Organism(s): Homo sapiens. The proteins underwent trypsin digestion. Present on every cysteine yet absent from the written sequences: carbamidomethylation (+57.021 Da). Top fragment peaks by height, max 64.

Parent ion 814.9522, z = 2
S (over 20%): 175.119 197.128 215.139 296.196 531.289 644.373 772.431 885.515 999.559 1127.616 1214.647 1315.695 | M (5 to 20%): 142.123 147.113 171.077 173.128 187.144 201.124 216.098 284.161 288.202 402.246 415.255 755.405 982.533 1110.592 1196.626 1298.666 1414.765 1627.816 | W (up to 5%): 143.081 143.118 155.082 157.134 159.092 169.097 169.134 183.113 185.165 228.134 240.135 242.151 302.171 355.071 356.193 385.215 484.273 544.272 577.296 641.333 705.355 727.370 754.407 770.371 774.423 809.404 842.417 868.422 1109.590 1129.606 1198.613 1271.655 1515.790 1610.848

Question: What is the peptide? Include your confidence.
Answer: LTVTSQNLQLENLR
How sure: very strong, 99%

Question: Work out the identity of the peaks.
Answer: 173.13 is int(TV-CO), 175.12 is y1, 183.11 is int(TV-H2O), 187.14 is a2, 197.13 is b2-H2O, 201.12 is int(TV), 215.14 is b2, 216.10 is int(SQ), 228.13 is int(NL), 242.15 is int(LQ), 284.16 is int(TVT-H2O), 288.20 is y2, 296.20 is b3-H2O, 302.17 is int(TVT), 356.19 is int(QNL), 385.22 is y3-NH3, 402.25 is y3, 415.26 is b4, 484.27 is b5-H2O, 531.29 is y4, 644.37 is y5, 755.41 is y6-NH3, 772.43 is y6, 885.52 is y7, 982.53 is y8-NH3, 999.56 is y8, 1110.59 is y9-NH3, 1127.62 is y9, 1214.65 is y10, 1298.67 is y11-NH3, 1315.70 is y11, 1414.77 is y12